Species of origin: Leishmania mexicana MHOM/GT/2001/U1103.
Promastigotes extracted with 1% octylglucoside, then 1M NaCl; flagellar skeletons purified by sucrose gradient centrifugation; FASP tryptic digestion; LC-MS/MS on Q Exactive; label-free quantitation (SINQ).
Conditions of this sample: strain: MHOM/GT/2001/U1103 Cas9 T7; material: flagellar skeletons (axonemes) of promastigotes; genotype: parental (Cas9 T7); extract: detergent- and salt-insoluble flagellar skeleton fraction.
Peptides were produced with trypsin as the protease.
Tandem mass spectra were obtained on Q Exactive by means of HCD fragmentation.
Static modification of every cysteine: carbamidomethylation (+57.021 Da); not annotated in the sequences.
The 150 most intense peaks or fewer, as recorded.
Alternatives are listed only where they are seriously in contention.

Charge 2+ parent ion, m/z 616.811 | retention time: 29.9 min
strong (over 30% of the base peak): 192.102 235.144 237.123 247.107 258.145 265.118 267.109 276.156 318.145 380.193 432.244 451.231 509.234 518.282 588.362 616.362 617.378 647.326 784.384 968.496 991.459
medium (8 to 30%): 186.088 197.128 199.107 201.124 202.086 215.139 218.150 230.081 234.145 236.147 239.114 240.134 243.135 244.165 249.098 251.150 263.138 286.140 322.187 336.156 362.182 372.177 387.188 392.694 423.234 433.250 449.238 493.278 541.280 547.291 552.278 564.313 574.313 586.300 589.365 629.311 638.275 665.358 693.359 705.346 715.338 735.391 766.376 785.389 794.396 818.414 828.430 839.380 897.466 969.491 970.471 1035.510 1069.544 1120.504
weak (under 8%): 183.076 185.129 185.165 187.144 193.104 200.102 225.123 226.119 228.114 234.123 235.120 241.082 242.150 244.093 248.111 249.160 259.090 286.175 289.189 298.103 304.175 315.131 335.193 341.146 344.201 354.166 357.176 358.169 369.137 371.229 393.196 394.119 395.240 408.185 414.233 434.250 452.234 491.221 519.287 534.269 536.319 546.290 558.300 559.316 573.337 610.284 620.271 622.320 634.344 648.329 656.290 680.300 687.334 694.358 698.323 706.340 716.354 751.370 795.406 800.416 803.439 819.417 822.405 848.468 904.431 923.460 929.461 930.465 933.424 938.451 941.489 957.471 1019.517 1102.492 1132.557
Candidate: YTALHELEEK, 0.99
Modifications: none
Molecular formula: C55H85N13O19
Intensity explained: 44%
Taxon: Leishmania mexicana
Measured neutral mass: 1231.607 Da
Stretches of unproven order: E9-K10
Annotation: 276.16 = y2, 518.28 = y4, 647.33 = y5, 784.38 = y6, 392.69 = y6++, 897.47 = y7, 968.50 = y8, 1069.54 = y9, 265.12 = b2, 336.16 = b3, 449.24 = b4, 586.30 = b5, 715.34 = b6, 358.17 = b6++, 828.43 = b7, 957.47 = b8, 258.15 = y2-H2O, 387.19 = y3-H2O, 629.31 = y5-H2O, 766.38 = y6-H2O, 247.11 = b2-H2O, 318.15 = b3-H2O, 237.12 = a2, 558.30 = a5, 286.18 = int TAL, 322.19 = int ALH, 354.17 = int ELE-H2O, 362.18 = int LHE-H2O, 372.18 = int ELE, 380.19 = int LHE, 423.23 = int TALH, 451.23 = int ALHE, 493.28 = int LHEL, 509.23 = int HELE, 248.11 = b2-H2O isotope, 393.20 = y6++ isotope, 452.23 = int ALHE isotope, 519.29 = y4 isotope, 648.33 = y5 isotope, 785.39 = y6 isotope
Likely co-fragmented peptide: IESSNEWVNR (2+, m/z 617.30): 243.14 = b2, 574.31 = y4, 904.43 = y7, 991.46 = y8, 1120.50 = y9